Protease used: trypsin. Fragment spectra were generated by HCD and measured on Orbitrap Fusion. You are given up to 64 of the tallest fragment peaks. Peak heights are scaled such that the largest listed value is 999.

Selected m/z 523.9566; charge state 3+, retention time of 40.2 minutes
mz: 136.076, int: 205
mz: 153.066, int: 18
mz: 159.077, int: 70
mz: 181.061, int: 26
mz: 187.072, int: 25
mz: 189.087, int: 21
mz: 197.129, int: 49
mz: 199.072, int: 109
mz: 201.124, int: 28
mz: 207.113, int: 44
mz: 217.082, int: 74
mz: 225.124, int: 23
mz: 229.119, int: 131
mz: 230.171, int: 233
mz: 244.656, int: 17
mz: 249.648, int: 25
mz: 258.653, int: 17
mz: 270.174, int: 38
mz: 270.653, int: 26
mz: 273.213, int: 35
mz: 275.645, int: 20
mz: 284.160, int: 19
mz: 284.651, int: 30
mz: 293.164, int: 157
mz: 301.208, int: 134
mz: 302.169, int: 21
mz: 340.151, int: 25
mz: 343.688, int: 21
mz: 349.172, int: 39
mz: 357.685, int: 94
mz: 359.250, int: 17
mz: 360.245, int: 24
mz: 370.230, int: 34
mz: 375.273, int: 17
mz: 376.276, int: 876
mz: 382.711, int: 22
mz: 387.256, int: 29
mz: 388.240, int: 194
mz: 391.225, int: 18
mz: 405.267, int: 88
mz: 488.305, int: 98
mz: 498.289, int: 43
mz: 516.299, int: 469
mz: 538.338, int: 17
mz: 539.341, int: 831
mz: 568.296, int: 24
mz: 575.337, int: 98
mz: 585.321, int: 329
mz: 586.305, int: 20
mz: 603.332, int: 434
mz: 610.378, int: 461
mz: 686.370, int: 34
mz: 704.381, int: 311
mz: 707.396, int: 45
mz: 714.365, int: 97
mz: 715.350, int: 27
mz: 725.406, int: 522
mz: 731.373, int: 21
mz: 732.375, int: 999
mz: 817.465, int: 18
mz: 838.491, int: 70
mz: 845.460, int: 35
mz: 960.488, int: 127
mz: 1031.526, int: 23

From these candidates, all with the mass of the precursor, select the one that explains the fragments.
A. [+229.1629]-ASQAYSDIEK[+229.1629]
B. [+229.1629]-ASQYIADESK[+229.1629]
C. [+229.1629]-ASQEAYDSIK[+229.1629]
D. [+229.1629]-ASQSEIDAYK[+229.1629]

Candidate D.

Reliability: almost certain, 99%
Fragment annotation: immonium Y at 136.08, internal DA-CO at 159.08, internal DA at 187.07, internal SE-CO at 189.09, internal SE-H2O at 199.07, internal ID-CO at 201.12, internal SE at 217.08, internal ID at 229.12, cleaved tag at 230.17, y2^2+ at 270.17, a1 at 273.21, b1 at 301.21, y1-NH3 at 359.25, a2 at 360.25, b2-H2O at 370.23, y1 at 376.28, b2 at 388.24, a3 at 488.31, b3-H2O at 498.29, b3 at 516.30, y2 at 539.34, a4 at 575.34, b4-H2O at 585.32, b4-NH3 at 586.31, b4 at 603.33, y3 at 610.38, a5 at 704.38, y4-H2O at 707.40, b5-H2O at 714.37, b5-NH3 at 715.35, y4 at 725.41, b5 at 732.38, a6 at 817.47, y5 at 838.49, b6 at 845.46, b7 at 960.49, b8 at 1031.53